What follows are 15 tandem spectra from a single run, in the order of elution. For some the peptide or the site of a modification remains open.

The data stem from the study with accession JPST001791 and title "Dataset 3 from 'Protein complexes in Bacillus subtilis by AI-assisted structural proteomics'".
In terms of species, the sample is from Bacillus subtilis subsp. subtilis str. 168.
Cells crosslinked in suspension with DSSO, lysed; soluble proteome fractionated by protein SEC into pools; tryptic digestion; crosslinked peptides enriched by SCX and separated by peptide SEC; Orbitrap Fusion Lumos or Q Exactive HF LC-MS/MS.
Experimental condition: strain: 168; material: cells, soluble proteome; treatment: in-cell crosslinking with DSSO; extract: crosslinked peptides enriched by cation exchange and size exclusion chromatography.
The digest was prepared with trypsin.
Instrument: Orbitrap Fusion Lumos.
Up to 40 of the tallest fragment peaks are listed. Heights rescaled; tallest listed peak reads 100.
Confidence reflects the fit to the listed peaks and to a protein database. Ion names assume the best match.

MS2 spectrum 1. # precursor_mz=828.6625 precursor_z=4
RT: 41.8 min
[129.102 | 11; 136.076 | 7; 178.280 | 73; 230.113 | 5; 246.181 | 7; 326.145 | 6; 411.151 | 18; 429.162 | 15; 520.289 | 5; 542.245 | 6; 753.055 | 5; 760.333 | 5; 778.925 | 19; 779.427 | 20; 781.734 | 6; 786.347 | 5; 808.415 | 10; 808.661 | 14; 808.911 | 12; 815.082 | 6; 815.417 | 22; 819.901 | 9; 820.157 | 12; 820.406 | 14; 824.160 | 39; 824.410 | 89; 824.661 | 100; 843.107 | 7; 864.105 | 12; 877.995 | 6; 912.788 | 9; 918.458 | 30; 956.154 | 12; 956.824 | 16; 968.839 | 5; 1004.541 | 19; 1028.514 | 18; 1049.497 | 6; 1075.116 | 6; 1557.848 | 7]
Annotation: 246.18 y2+, 808.42 y7+, 1004.54 y9+, 778.93 y15++, 878.00 y17++, 815.08 y23+++, 864.11 y24+++, 918.46 y25+++, 956.15 y26+++, 230.11 b2+, 129.10 y1-H2O+, 429.16 b4-NH3+, 542.25 b5-NH3+, 824.16 p-H2O++++, 824.41 p-NH3++++, 326.15 int TSH, 136.08 imm Y, 779.43 y15++ iso1, 824.66 p-NH3++++ iso1
Candidate peptides:
- QTDTIYFTSHM(ox)DTVVPGNGVKPVVENGYVK (90%)
Intensity explained: 60%; Taxon: Bacillus subtilis; Stretches of unproven order: Q1-T2, D3-T4, T8-T13, P16-K21, P22-V23, V24-Y28, V29-K30

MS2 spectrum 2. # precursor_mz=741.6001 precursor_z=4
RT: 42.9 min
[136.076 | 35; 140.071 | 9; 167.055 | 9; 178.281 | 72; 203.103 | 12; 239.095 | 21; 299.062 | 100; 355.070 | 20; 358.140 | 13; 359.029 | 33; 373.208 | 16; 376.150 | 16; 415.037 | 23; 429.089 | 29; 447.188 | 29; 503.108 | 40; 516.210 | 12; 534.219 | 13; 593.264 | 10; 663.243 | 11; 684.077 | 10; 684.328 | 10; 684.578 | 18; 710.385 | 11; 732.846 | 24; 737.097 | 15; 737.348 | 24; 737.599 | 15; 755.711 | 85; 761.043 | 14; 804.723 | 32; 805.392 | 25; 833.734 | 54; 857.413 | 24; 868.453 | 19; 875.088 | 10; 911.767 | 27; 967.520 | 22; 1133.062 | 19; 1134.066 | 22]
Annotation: 373.21 y3+, 710.39 y6+, 868.45 y8+, 967.52 y9+, 1133.06 y20++, 755.71 y20+++, 804.72 y21+++, 833.73 y22+++, 857.41 y23+++, 911.77 y24+++, 684.08 y24++++, 376.15 b3-H2O+, 447.19 b4-H2O+, 534.22 b5-H2O+, 203.10 a2+, 737.10 p-H2O++++, 737.35 p-NH3++++, 136.08 imm Y, 684.33 y24++++ iso1, 684.58 y24++++ iso2, 737.60 p-NH3++++ iso1
Candidate peptides:
- ETYASM(ox)PEDERENAMLIVSAHSLPEK (70%)
- ETYASMPEDERENAM(ox)LIVSAHSLPEK (20%)
The fragments leave the site open.
Taxon: Bacillus subtilis

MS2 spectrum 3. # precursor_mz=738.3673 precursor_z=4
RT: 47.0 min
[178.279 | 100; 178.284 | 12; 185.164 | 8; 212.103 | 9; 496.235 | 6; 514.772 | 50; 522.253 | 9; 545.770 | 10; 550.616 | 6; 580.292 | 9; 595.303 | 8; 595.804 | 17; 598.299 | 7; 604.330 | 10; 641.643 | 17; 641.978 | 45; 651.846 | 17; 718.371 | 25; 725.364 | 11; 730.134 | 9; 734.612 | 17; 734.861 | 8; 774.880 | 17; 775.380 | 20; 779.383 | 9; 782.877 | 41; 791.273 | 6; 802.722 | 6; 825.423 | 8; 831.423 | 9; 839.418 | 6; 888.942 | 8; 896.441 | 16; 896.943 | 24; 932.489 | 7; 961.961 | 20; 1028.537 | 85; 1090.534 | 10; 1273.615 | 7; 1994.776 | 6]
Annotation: 604.33 y6+, 718.37 y7+, 1028.54 y10+, 514.77 y10++, 580.29 y11++, 1273.62 y12+, 779.38 b6+, 496.24 b8++, 1090.53 b9+, 545.77 b9++, 595.30 b10++, 651.85 b11++, 725.36 b12++, 782.88 b13++, 522.25 b13+++, 839.42 b14++, 896.44 b15++, 961.96 b16++, 641.64 b16+++, 185.16 a2+, 212.10 int PN, 896.94 b15++ iso1
Candidate peptides:
- IVEHYHPDVVIM(ox)DINMPNVNGVEATK (90%)
Intensity explained: 57%; Taxon: Bacillus subtilis; Stretches of unproven order: I1-H6, P7-D8, P17-V19, G21-K26

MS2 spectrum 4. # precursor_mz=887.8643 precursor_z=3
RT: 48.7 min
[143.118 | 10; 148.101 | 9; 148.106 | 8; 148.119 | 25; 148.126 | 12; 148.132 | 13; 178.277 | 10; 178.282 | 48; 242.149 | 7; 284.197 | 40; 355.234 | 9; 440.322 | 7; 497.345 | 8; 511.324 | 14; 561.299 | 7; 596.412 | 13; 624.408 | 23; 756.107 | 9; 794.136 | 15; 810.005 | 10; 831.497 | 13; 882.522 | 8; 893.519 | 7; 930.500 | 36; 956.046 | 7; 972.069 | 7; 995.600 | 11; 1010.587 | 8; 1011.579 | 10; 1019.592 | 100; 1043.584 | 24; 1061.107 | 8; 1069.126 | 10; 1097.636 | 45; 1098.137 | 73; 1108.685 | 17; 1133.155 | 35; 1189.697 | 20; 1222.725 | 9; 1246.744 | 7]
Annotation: 561.30 y6+, 930.50 y11+, 1043.58 y12+, 1019.59 y22++, 1069.13 y23++, 1097.64 y24++, 1133.16 y25++, 1189.70 y26++, 284.20 b3+, 624.41 b7+, 810.01 b17++, 1222.73 b27++, 1010.59 y22-H2O++, 143.12 a2+, 596.41 a7+, 242.15 int LAG, 355.23 int LLAG, 1098.14 y24++ iso1
Candidate peptides:
- GILLAGVPGVSRGKVTIIGGGVVGTNAAK (90%)
Intensity explained: 64%; Taxon: Bacillus subtilis; Stretches of unproven order: G1-L3, P8-I17, G19-V23, G24-A27, A28-K29

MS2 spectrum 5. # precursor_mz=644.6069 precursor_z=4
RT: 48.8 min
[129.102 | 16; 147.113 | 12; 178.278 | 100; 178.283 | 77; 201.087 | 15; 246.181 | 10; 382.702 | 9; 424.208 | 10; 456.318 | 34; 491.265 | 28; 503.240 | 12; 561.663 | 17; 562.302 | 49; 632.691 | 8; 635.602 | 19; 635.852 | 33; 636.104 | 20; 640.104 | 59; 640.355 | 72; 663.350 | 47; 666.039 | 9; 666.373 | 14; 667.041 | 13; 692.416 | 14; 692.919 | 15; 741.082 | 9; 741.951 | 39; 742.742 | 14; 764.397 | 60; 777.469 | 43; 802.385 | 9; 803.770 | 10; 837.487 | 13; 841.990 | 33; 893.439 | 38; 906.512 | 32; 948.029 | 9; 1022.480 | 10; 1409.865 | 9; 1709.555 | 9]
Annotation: 147.11 y1+, 246.18 y2+, 491.27 y4+, 562.30 y5+, 663.35 y6+, 764.40 y7+, 382.70 y7++, 893.44 y8+, 1022.48 y9+, 456.32 b4+, 692.42 b12++, 741.95 b13++, 777.47 b14++, 841.99 b15++, 561.66 b15+++, 906.51 b16++, 129.10 y1-H2O+, 948.03 b17-H2O++, 640.10 p-H2O++++, 640.36 p-NH3++++, 201.09 int AE, 692.92 b12++ iso1
Candidate peptides:
- KLTIPLSELKPYVAEETTAC[+71.0371]AVK (90%)
Taxon: Bacillus subtilis

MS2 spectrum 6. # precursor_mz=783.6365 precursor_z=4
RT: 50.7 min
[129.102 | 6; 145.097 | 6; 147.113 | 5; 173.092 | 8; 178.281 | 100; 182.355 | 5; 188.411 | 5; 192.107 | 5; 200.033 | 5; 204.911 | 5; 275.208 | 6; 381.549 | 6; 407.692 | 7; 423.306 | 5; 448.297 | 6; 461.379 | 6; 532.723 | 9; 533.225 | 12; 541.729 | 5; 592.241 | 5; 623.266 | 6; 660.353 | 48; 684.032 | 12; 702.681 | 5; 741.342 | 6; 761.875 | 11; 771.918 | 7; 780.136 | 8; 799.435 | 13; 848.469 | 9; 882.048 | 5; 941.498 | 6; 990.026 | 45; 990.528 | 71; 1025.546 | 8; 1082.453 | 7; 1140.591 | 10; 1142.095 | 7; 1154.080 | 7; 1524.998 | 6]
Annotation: 147.11 y1+, 275.21 y2+, 848.47 y15++, 941.50 y17++, 990.03 y18++, 660.35 y18+++, 1025.55 y19++, 684.03 y19+++, 1140.59 y21++, 173.09 b2+, 592.24 b6+, 1082.45 b10+, 129.10 y1-H2O+, 145.10 a2+, 990.53 y18++ iso1
Candidate peptides:
- TASASC[+71.0371]LM[+15.9949]TEAPGEVSDAQLDELHLSIKK (90%)
Taxon: Bacillus subtilis

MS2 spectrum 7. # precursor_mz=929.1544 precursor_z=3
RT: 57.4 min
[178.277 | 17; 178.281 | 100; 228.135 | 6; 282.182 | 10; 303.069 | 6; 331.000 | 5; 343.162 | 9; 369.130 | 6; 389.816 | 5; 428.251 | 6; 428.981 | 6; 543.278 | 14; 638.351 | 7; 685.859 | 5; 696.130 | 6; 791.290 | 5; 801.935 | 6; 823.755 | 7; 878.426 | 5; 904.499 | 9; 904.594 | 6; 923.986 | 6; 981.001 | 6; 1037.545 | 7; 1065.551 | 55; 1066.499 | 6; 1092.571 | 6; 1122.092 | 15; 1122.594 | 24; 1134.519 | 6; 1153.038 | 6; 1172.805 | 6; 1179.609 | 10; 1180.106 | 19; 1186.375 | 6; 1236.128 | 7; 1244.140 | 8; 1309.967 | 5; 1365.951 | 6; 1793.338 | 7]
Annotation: 904.50 y9+, 801.94 y17++, 1065.55 y22++, 1122.09 y23++, 1179.61 y24++, 428.25 b4+, 543.28 b5+, 282.18 b3-H2O+, 638.35 b6-H2O+, 228.14 int AVG, 343.16 int VQD, 1122.59 y23++ iso1, 1180.11 y24++ iso1
Candidate peptides:
- ISVQDIGLDNQTAADGLAVGRPSGFVGK (60%)

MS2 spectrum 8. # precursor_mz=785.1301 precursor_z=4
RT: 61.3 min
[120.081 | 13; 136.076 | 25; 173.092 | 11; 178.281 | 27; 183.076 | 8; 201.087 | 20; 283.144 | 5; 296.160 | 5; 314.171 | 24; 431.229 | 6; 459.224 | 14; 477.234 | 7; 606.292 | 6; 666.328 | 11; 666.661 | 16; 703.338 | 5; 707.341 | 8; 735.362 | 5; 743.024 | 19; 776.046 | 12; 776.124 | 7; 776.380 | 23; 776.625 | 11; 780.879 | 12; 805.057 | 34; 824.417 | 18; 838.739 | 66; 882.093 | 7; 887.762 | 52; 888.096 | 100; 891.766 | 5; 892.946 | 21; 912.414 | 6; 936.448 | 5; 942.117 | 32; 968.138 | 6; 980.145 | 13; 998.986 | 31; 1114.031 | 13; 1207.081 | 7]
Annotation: 824.42 y14++, 892.95 y15++, 998.99 y17++, 666.33 y17+++, 1114.03 y19++, 743.02 y19+++, 776.05 y20+++, 1207.08 y21++, 805.06 y21+++, 838.74 y22+++, 887.76 y23+++, 942.12 y24+++, 201.09 b2+, 314.17 b3+, 477.23 b4+, 183.08 b2-H2O+, 296.16 b3-H2O+, 459.22 b4-H2O+, 606.29 b5-H2O+, 707.34 b6-H2O+, 173.09 a2+, 780.88 p-NH3++++, 120.08 imm F, 136.08 imm Y, 666.66 y17+++ iso1, 776.38 y20+++ iso1, 888.10 y23+++ iso1
Candidate peptides:
- EALYFTSVTEPDHPFNQMGALREELSR (90%)
Intensity explained: 85%; Taxon: Bacillus subtilis; Stretches of unproven order: E1-A2, T9-E10, P11-D12, P14-R27

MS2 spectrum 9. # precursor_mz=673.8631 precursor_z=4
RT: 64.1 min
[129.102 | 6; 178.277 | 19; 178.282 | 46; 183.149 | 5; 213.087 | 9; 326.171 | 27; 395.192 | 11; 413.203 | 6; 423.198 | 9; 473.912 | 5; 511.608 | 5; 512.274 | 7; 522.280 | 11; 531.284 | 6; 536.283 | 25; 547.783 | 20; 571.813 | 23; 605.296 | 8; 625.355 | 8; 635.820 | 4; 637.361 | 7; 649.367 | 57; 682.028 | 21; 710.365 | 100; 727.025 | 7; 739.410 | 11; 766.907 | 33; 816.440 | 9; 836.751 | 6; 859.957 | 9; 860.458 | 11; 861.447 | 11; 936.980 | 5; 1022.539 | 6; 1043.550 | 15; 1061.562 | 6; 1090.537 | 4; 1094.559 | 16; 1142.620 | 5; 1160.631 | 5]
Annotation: 739.41 y7+, 1094.56 y11+, 547.78 y11++, 605.30 y12++, 710.37 y14++, 473.91 y14+++, 766.91 y15++, 511.61 y15+++, 816.44 y16++, 859.96 y17++, 1022.54 y20++, 682.03 y20+++, 423.20 b4+, 536.28 b5+, 649.37 b6+, 861.45 b8+, 1061.56 b10+, 531.28 b10++, 1160.63 b11+, 637.36 b12++, 129.10 y1-H2O+, 1043.55 b10-H2O+, 522.28 b10-H2O++, 1142.62 b11-H2O+, 571.81 b11-H2O++, 213.09 int PD, 326.17 int IPD, 413.20 int PDLS, 512.27 int PDLSV, 625.36 int PDLSVL, 860.46 y17++ iso1
Candidate peptides:
- HDAVIIPDLSVLPLDPGSNPSGITHK (90%)
Intensity explained: 82%; Taxon: Bacillus subtilis; Stretches of unproven order: H1-V4, P7-D8, P13-L14, P16-N19, P20-K26

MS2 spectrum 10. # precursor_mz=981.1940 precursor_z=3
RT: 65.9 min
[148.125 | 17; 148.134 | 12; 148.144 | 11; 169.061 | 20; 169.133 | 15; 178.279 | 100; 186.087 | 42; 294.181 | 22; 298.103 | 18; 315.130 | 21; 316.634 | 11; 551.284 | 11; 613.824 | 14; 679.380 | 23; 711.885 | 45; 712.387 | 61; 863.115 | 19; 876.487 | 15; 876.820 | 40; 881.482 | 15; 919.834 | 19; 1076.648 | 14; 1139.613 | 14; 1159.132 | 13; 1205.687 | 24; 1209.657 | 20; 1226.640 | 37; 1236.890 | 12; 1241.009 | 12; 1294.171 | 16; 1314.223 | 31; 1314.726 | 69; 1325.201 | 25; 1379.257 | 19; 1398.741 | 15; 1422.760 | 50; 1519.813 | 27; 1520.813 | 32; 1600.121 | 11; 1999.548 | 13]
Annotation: 294.18 y2+, 551.28 y4+, 679.38 y5+, 1139.61 y9+, 1226.64 y10+, 613.82 y10++, 1422.76 y12+, 711.89 y12++, 1314.22 y23++, 876.49 y23+++, 186.09 b2+, 315.13 b3+, 881.48 b8+, 1519.81 b14+, 169.06 b2-NH3+, 298.10 b3-NH3+, 712.39 y12++ iso1, 876.82 y23+++ iso1, 1314.73 y23++ iso1, 1520.81 b14+ iso1
Candidate peptides:
- GQEPITVRPGELLEPVSFEAIKQEFK (90%)
Intensity explained: 60%; Taxon: Bacillus subtilis; Stretches of unproven order: G1-Q2, P4-R8, P9-E14, P15-V16, F18-I21, Q23-E24, F25-K26

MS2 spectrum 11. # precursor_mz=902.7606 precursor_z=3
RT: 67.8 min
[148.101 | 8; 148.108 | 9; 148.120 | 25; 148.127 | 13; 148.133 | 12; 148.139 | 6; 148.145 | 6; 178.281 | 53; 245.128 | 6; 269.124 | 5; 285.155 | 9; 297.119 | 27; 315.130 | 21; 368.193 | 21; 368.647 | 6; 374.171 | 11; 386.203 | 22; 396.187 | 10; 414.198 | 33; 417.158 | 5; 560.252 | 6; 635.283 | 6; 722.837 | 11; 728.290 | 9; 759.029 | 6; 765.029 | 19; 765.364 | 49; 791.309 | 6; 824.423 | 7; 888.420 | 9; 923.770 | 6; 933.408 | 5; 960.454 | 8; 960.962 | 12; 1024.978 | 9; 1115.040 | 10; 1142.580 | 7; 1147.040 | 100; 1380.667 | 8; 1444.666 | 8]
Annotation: 888.42 y8+, 1444.67 y14+, 722.84 y14++, 960.45 y18++, 1024.98 y19++, 1147.04 y21++, 315.13 b4+, 414.20 b5+, 824.42 y8-CH4SO+, 1380.67 y14-CH4SO+, 1115.04 y21-CH4SO++, 297.12 b4-H2O+, 396.19 b5-H2O+, 386.20 a5+, 285.16 int AGGV, 374.17 int PFE, 635.28 int PFEFN, 960.96 y18++ iso1
Candidate peptides:
- EAGGVPFEFNTIGVDDGIAM(ox)GHIGMR (45%)
- EAGGVPFEFNTIGVDDGIAMGHIGM(ox)R (15%)
The fragments leave the site open.

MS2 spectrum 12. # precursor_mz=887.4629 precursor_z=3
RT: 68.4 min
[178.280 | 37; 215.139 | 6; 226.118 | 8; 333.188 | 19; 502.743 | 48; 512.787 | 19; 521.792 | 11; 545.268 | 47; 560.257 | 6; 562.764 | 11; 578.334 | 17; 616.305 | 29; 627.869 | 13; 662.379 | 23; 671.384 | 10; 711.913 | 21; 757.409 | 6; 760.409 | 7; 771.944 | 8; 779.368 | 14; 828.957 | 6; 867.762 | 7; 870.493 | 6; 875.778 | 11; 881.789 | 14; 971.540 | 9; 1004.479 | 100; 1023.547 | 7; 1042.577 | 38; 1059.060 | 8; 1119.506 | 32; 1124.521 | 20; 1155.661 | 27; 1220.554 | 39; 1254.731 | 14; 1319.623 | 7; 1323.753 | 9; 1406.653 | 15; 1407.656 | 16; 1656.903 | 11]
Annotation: 333.19 y3+, 545.27 y5+, 616.31 y6+, 779.37 y7+, 1004.48 y9+, 502.74 y9++, 1119.51 y10+, 560.26 y10++, 1220.55 y11+, 1319.62 y12+, 1406.65 y13+, 757.41 b7+, 870.49 b8+, 971.54 b9+, 1042.58 b10+, 521.79 b10++, 1155.66 b11+, 578.33 b11++, 1254.73 b12+, 627.87 b12++, 671.38 b13++, 1656.90 b16+, 828.96 b16++, 512.79 b10-H2O++, 1323.75 b13-H2O+, 662.38 b13-H2O++, 711.91 b14-H2O++, 881.79 p-NH3+++, 215.14 int IT, 226.12 int PQ, 1407.66 y13+ iso1
Candidate peptides:
- KLITADDITAIVSVTDPQYAPDGTR (99%)
Intensity explained: 85%; Taxon: Bacillus subtilis; Stretches of unproven order: K1-D7, P17-Q18, P21-D22, G23-R25

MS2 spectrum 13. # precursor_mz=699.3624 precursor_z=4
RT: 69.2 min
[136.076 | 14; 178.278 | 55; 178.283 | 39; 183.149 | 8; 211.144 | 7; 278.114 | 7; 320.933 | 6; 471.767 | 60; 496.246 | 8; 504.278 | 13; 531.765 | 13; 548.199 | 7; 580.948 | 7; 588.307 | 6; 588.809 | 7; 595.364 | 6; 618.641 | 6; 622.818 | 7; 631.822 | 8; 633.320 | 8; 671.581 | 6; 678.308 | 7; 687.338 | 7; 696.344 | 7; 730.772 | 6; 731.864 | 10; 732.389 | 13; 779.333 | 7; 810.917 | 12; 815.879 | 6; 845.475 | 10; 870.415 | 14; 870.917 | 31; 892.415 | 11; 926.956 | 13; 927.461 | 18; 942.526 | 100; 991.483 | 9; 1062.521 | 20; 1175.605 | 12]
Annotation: 504.28 y5+, 633.32 y6+, 732.39 y7+, 845.48 y8+, 942.53 y9+, 471.77 y9++, 779.33 b7+, 892.42 b8+, 991.48 b9+, 496.25 b9++, 1062.52 b10+, 531.77 b10++, 1175.61 b11+, 588.31 b11++, 631.82 b12++, 696.34 b13++, 731.86 b14++, 870.42 b16++, 926.96 b17++, 622.82 b12-H2O++, 687.34 b13-H2O++, 183.15 int IP-CO, 211.14 int IP, 278.11 int YN, 136.08 imm Y, 588.81 b11++ iso1, 927.46 b17++ iso1
Candidate peptides:
- YSGARDELVAISEAYNIPLVETQAGK (99%)
Intensity explained: 68%; Taxon: Bacillus subtilis; Stretches of unproven order: Y1-E7, Y15-N16, T22-K26

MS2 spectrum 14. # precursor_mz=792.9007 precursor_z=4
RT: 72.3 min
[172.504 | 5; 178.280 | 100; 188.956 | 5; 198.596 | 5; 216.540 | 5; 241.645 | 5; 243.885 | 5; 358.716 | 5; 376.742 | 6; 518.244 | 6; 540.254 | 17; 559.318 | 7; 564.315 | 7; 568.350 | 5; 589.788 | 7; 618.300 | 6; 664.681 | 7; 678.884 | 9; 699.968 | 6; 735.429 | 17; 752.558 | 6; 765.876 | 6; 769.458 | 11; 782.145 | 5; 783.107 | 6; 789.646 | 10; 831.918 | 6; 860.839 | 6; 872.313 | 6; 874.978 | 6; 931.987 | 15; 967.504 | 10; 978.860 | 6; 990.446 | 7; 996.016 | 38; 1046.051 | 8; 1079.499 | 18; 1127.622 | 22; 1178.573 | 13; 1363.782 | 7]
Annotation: 559.32 y5+, 769.46 y7+, 1127.62 y10+, 564.32 y10++, 678.88 y12++, 735.43 y13++, 931.99 y16++, 967.50 y17++, 996.02 y18++, 1079.50 b11+, 540.25 b11++, 1178.57 b12+, 589.79 b12++, 618.30 b13++, 990.45 b10-H2O+
Candidate peptides:
- SSDADKLSGFAVGADDYITKPFNPLELAAR (90%)
Intensity explained: 46%; Taxon: Bacillus subtilis; Stretches of unproven order: S1-A11, D15-Y17, T19-K20, P21-N23, P24-L25, E26-R30

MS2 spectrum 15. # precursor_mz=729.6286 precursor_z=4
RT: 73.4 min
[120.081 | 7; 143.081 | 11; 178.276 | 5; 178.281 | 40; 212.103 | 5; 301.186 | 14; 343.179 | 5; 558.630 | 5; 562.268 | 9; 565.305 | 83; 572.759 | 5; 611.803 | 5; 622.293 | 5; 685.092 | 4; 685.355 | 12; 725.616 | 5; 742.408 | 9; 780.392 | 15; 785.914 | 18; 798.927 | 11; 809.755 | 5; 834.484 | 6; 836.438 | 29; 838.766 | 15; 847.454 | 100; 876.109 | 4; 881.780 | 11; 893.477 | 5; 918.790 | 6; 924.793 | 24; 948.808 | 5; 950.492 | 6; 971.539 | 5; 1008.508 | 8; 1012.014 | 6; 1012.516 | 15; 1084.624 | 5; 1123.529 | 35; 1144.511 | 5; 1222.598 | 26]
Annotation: 301.19 y3+, 685.36 y7+, 343.18 y7++, 798.93 y15++, 847.45 y16++, 565.31 y16+++, 1012.01 y19++, 780.39 b6+, 893.48 b7+, 1008.51 b8+, 1123.53 b9+, 562.27 b9++, 1222.60 b10+, 611.80 b10++, 838.77 b22+++, 212.10 int PN, 120.08 imm F
Candidate peptides:
- KEIFDFIDDVPNLVRPANFPEGTPGK (90%)
Intensity explained: 61%; Taxon: Bacillus subtilis; Stretches of unproven order: K1-F6, N12-F19, P20-G22, P24-K26